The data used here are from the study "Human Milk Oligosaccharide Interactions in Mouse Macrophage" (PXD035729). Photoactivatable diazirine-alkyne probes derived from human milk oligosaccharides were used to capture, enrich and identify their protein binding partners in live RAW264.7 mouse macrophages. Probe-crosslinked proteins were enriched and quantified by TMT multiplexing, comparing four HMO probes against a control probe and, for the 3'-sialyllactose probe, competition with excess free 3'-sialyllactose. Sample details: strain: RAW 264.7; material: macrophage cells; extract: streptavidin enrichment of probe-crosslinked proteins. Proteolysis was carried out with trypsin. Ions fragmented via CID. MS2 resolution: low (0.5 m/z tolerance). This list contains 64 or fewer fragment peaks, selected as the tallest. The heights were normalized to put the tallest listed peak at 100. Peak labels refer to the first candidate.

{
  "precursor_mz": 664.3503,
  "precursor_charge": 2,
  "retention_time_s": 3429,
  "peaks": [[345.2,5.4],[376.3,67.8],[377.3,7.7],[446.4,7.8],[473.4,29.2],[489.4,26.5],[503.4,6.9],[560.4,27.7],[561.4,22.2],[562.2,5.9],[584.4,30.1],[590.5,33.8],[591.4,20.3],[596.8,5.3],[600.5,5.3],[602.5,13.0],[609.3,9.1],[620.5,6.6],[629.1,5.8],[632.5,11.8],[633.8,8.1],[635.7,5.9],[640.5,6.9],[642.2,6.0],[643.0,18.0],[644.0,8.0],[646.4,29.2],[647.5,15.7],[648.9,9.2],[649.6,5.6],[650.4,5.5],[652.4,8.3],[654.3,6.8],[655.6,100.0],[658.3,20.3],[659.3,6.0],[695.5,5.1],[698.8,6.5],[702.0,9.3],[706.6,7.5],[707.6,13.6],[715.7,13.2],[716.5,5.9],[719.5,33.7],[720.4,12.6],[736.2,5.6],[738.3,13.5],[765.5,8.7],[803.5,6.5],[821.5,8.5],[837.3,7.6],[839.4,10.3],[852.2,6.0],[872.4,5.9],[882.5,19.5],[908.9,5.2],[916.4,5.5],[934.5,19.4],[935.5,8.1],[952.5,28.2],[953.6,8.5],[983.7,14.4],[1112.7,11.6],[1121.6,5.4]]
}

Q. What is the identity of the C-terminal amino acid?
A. Lysine [K].

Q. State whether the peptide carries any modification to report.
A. Yes. Present: a TMT 6/10/11-plex tag on K9.

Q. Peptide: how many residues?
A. The peptide has 9 residues.

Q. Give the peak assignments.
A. b3 345.2, y1 376.3, y1 isotope 377.3, b4 446.4, y2 489.4, y3 590.5, b5 609.3, precursor-H2O++ 655.6, y4 719.5, y4 isotope 720.4, b6 738.3, b7-H2O 821.5, b7 839.4, y5 882.5, b8-H2O 934.5, b8 952.5, b8 isotope 953.6, y6 983.7, y7 1112.7

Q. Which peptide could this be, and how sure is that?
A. {"SQETYETLK[TMT6plex]": "99%"}